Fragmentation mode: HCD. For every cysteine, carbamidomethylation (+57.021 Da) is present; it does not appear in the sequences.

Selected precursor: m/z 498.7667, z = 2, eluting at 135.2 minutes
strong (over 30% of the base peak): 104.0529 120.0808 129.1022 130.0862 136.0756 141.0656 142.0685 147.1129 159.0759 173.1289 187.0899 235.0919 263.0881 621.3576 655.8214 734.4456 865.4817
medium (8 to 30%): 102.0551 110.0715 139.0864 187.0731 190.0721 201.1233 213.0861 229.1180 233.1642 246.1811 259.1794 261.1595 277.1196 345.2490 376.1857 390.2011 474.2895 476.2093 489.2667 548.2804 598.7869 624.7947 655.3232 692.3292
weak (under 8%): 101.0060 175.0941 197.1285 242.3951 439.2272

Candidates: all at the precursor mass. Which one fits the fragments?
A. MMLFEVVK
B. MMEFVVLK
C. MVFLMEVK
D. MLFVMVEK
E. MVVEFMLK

A
Per candidate, the matched b and y ions number 8 for A, 4 for B, 3 for C, 2 for D and 2 for E.

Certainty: confident
Assignments:
m/z 102.0551: immonium E
m/z 104.0529: immonium M
m/z 120.0808: immonium F
m/z 129.1022: y1-H2O
m/z 130.0862: y1-NH3
m/z 147.1129: y1
m/z 201.1233: EV-CO internal
m/z 229.1180: EV internal
m/z 233.1642: LF-CO internal
m/z 235.0919: a2
m/z 246.1811: y2
m/z 261.1595: LF internal
m/z 263.0881: b2
m/z 277.1196: FE internal
m/z 345.2490: y3
m/z 376.1857: FEV internal
m/z 390.2011: LFE internal
m/z 474.2895: y4
m/z 489.2667: LFEV internal
m/z 621.3576: y5
m/z 734.4456: y6
m/z 865.4817: y7